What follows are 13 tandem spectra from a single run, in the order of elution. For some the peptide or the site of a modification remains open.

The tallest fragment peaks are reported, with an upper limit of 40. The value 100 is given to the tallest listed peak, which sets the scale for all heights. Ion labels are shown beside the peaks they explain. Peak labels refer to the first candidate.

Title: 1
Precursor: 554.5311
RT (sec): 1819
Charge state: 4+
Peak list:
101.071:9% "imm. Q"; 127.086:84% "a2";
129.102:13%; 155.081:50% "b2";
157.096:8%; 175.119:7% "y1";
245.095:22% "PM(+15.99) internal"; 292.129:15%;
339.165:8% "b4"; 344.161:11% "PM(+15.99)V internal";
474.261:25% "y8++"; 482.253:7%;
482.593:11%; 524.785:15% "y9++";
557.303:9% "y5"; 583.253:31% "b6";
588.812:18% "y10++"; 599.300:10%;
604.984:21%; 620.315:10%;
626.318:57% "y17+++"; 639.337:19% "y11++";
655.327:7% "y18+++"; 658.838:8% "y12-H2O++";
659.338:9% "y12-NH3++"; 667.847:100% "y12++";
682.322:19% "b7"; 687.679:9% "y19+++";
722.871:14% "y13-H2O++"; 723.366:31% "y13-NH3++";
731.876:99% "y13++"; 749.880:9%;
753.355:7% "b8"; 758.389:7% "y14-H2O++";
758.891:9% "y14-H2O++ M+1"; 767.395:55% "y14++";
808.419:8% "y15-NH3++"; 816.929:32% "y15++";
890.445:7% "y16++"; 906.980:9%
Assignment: GPPSPM(+15.99)VAQGTQTPHRPSTPR
Certainty: near certain
Theoretical neutral mass: 2214.0964 Da; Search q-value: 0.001; Source protein: Protein bassoon (Bsn, O88737); Peptide ends: one end was not made by the enzyme

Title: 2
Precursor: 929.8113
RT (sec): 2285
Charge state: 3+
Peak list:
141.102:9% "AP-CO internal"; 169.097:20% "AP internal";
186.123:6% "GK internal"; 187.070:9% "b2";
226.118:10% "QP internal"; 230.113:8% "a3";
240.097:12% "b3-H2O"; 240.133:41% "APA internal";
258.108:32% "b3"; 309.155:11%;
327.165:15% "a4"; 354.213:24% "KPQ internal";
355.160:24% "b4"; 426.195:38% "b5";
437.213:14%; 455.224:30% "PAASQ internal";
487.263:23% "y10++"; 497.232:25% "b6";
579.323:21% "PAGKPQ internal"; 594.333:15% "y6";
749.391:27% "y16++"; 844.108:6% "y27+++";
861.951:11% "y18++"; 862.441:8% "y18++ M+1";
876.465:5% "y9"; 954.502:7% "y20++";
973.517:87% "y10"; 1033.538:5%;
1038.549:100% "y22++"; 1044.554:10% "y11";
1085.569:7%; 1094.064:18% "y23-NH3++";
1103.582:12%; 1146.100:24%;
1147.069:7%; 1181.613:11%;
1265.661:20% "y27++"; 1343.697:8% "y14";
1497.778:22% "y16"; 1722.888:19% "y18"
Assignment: (+27.99)-GTAPAASQPAGKPQPGPTTAPGPQPAGPPR
Certainty: very likely
Theoretical neutral mass: 2786.4100 Da; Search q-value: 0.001; Source protein: Protein bassoon (Bsn, O88737)

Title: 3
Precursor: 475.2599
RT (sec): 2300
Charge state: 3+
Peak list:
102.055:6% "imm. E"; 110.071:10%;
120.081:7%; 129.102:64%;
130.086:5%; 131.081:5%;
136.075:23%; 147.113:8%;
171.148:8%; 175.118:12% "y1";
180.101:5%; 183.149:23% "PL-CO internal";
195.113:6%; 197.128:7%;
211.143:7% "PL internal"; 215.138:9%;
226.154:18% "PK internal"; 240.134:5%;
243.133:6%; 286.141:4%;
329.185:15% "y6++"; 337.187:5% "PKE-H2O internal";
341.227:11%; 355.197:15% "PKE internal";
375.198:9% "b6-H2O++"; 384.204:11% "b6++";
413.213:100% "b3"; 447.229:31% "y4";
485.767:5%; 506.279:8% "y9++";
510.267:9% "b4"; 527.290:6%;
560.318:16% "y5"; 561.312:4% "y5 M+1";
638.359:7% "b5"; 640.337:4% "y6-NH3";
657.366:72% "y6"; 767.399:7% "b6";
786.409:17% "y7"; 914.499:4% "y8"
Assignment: (+27.99)-RLDPKEPLGSQR
Certainty: likely

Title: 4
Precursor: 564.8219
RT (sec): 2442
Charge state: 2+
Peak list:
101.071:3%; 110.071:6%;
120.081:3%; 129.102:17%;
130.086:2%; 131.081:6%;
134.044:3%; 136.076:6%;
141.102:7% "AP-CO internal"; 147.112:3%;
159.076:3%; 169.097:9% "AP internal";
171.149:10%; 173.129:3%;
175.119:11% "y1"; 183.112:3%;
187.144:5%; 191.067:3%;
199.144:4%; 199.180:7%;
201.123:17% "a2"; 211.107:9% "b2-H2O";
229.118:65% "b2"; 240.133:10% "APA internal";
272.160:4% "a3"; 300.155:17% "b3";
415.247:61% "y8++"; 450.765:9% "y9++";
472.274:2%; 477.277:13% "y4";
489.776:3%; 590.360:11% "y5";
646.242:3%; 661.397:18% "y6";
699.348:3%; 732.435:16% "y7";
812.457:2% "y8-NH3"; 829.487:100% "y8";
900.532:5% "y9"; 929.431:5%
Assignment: (+27.99)-SLAPAAISSKR
Certainty: toss-up
Not ruled out: S(+27.99)LAPAAISSKR [long shot]
The site of the modification is ambiguous.
Source protein: Protein bassoon (Bsn, O88737)

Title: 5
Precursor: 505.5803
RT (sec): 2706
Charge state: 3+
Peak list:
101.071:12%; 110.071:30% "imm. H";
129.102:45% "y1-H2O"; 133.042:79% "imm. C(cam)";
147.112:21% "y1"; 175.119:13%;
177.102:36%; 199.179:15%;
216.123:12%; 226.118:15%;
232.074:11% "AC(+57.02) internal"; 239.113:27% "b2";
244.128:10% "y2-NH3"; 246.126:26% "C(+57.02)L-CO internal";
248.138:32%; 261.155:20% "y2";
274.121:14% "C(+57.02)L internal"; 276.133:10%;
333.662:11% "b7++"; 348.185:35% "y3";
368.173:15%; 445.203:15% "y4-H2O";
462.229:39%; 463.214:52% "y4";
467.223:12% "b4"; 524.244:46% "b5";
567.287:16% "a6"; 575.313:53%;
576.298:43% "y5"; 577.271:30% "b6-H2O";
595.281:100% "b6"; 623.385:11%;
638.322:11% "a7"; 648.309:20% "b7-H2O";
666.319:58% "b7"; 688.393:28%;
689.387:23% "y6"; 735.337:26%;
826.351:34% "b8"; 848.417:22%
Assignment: HTLDGAAC(+57.02)LLN(+0.98)SNK
Certainty: very likely
Not ruled out: HTLDGAAC(+57.02)LLNSNK with an M+1 precursor [long shot]
The 1 Da shift has two readings: isotope or deamidation.
Theoretical neutral mass: 1513.7195 Da; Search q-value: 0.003

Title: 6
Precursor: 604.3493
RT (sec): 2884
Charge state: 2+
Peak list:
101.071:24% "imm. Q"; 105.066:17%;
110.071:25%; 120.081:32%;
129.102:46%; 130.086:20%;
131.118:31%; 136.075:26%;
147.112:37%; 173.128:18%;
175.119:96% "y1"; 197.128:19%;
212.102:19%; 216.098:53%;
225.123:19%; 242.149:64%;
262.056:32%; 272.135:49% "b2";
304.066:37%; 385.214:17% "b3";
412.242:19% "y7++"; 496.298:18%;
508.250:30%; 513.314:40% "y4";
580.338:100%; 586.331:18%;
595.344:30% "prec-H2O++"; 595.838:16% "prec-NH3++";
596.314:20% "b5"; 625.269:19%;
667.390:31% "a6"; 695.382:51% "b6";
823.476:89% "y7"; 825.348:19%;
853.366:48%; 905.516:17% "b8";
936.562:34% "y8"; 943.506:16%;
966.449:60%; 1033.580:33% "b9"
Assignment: (+27.99)-SRLPNVPLQR
Certainty: toss-up
Not ruled out: S(+27.99)RLPNVPLQR [toss-up]
The site of the modification is ambiguous.

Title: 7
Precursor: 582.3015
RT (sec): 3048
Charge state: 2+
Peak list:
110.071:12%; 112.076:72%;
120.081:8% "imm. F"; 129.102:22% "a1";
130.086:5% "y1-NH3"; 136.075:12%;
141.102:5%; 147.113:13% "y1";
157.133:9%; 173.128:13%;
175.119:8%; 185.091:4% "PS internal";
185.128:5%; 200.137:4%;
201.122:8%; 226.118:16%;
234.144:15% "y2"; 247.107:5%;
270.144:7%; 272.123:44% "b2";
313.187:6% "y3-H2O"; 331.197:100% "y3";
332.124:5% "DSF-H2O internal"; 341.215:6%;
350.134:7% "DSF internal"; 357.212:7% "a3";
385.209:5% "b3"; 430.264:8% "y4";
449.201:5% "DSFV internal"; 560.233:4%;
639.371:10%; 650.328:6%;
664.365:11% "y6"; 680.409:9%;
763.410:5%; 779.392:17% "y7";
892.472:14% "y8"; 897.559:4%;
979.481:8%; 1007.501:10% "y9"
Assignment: K(+27.99)DIDSFVPSK
Certainty: likely
Not ruled out: (+27.99)-KDIDSFVPSK [long shot]
The site of the modification is ambiguous.
Source protein: Dihydrolipoyllysine-residue acetyltransferase component of pyruvate dehydrogenase complex, mitochondrial (Dlat, Q8BMF4)

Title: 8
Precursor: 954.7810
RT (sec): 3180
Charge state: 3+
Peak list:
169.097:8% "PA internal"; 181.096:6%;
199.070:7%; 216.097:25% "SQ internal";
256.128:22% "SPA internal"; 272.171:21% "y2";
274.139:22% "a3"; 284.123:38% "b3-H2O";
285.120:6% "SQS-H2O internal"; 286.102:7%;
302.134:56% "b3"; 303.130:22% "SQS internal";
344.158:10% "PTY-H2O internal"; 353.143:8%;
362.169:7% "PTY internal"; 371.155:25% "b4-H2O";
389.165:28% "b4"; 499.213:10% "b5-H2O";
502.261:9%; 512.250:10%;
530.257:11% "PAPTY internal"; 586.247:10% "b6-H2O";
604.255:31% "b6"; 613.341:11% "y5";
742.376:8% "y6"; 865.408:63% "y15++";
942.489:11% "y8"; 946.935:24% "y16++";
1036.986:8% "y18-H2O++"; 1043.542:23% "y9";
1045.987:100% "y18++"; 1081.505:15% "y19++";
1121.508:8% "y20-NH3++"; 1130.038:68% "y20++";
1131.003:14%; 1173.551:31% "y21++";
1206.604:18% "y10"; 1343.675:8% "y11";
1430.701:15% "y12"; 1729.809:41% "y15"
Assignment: (+27.99)-SSVSQSPAPTYPSDSHYTSLEQNVPR
Certainty: likely
Not ruled out: SSVS(+27.99)QSPAPTYPSDSHYTSLEQNVPR [long shot]; S(+27.99)SVSQSPAPTYPSDSHYTSLEQNVPR [long shot]; SS(+27.99)VSQSPAPTYPSDSHYTSLEQNVPR [long shot]
The site of the modification is ambiguous.

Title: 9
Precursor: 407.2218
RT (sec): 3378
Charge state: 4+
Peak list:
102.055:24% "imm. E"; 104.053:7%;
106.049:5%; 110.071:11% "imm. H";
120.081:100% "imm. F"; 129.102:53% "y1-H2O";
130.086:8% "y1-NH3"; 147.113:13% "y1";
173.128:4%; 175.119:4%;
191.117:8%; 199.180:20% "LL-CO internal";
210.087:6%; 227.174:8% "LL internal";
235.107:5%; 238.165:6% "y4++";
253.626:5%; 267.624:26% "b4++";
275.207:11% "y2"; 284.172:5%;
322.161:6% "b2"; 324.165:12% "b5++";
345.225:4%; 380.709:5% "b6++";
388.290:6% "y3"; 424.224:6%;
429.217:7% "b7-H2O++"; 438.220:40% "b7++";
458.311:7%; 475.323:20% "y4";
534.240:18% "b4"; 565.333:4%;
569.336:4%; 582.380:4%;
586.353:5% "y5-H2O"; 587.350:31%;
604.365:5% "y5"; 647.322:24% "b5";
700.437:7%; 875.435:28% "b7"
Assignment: (+27.99)-HRPDLLDFESLKK
Certainty: very likely
Theoretical neutral mass: 1624.8573 Da; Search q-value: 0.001

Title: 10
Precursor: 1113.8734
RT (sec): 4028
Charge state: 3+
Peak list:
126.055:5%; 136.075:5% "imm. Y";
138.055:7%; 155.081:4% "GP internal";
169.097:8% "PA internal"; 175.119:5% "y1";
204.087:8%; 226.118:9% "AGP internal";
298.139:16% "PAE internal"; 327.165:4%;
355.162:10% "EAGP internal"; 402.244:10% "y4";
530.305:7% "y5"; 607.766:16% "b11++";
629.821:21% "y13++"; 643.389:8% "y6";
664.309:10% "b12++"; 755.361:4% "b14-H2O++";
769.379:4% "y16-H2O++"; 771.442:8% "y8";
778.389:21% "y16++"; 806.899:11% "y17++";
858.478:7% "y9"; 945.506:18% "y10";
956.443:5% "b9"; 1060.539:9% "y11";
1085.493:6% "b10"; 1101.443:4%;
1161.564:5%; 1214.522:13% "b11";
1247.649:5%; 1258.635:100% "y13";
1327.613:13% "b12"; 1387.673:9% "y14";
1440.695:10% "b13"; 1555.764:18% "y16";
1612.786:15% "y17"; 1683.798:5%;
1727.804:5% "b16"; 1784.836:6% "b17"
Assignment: LPHN(+0.98)ATTGYEELLSEAGPAEPTDSSGALQGGLR
Certainty: very likely
Theoretical neutral mass: 3338.5903 Da; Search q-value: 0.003; Source protein: Protein bassoon (Bsn, O88737)

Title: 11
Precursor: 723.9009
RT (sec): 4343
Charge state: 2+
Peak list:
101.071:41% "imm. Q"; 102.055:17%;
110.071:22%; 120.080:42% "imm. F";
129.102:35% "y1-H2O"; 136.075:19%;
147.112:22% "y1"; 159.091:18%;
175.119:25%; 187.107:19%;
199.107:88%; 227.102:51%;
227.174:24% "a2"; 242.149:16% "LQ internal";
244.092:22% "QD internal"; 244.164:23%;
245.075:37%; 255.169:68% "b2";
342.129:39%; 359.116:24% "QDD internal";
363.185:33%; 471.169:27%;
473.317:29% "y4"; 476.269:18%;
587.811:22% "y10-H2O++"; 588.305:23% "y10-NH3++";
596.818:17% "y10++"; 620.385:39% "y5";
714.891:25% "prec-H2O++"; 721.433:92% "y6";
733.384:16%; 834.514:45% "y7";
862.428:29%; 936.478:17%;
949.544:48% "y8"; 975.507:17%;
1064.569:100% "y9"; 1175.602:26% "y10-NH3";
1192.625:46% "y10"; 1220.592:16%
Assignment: (+27.99)-LLQDDITFGLRK
Certainty: likely

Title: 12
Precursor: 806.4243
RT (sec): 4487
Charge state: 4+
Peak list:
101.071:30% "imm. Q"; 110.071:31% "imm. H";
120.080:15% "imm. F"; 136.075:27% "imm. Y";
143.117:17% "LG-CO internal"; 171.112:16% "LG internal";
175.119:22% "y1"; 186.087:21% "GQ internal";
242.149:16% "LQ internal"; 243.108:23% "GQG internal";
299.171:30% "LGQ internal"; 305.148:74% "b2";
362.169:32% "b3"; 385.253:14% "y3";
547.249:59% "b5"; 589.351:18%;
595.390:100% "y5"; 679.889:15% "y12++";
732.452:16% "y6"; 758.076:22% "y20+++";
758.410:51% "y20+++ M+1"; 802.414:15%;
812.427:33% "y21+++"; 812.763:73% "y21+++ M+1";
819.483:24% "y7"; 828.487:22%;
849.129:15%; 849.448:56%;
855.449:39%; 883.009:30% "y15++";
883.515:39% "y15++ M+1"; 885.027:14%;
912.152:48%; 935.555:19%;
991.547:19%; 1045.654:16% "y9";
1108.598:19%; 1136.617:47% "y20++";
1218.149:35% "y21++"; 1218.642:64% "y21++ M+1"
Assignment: (+27.99)-YLGQGLQYGSFTDLRHPTDLLSHPLPLR
Certainty: long shot

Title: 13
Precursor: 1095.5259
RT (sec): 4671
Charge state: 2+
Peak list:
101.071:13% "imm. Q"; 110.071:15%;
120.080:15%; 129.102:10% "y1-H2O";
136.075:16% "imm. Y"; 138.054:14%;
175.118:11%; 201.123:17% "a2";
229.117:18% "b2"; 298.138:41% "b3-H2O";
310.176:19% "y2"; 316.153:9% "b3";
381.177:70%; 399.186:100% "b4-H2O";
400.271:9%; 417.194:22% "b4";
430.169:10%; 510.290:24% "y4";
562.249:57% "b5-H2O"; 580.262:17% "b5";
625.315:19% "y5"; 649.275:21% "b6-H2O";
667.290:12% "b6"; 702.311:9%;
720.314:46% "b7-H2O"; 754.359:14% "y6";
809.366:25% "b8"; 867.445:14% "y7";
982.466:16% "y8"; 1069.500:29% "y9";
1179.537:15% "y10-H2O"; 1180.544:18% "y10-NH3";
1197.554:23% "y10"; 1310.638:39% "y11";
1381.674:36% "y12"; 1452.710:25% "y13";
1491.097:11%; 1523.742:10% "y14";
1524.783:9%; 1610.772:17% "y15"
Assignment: (+27.99)-SLSTYSAAALQSDLEDSLYK
Certainty: likely
Not ruled out: S(+27.99)LSTYSAAALQSDLEDSLYK [long shot]; SLS(+27.99)TYSAAALQSDLEDSLYK [long shot]
The site of the modification is ambiguous.

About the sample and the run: Species in the dataset: Mus musculus and Rattus norvegicus. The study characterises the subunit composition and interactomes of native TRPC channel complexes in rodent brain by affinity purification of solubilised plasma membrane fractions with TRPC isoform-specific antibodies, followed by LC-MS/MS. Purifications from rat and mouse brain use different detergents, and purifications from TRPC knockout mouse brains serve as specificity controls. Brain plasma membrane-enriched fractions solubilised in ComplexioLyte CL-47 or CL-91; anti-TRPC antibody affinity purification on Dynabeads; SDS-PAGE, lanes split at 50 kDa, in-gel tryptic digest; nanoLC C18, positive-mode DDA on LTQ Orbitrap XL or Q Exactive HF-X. Recorded for this sample: material: brain plasma membrane-enriched fraction; genotype: TRPC1 knockout; treatment: affinity purification with anti-TRPC1 antibodies (1A+1B); extract: solubilised in ComplexioLyte CL-91. The enzyme used for digestion was trypsin.